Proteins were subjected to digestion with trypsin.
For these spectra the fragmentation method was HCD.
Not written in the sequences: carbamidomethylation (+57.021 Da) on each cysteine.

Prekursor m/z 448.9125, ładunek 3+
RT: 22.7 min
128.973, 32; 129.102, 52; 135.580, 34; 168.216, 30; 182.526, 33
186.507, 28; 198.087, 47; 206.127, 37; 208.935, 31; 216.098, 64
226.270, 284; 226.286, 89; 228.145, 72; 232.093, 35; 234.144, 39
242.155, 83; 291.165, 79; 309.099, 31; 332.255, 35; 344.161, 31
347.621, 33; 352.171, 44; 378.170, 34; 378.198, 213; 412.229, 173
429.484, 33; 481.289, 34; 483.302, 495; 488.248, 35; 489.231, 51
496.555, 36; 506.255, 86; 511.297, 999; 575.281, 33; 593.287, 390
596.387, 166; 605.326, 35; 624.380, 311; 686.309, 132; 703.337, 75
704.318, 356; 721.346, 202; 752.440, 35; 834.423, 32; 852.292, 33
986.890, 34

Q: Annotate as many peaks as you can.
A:
234.144: y2 +SK
291.165: y3 +G
378.198: y4 +S
506.255: y5 +Q
593.287: y6 +S
721.346: y7 +Q
834.423: y8 +I
228.145: b2 +AR
412.229: b4 +PS
511.297: b5 +V
624.380: b6 +I
752.440: b7 +Q
129.102: y1-H2O
488.248: y5-H2O
489.231: y5-NH3
575.281: y6-H2O
703.337: y7-H2O
704.318: y7-NH3
352.171: y7-H2O++
483.302: a5
596.387: a6
198.087: int(QS-H2O)
216.098: int(QS)
232.093: int(SGS)

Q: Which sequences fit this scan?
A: {"ARPSVIQSQSGSK": "99%"}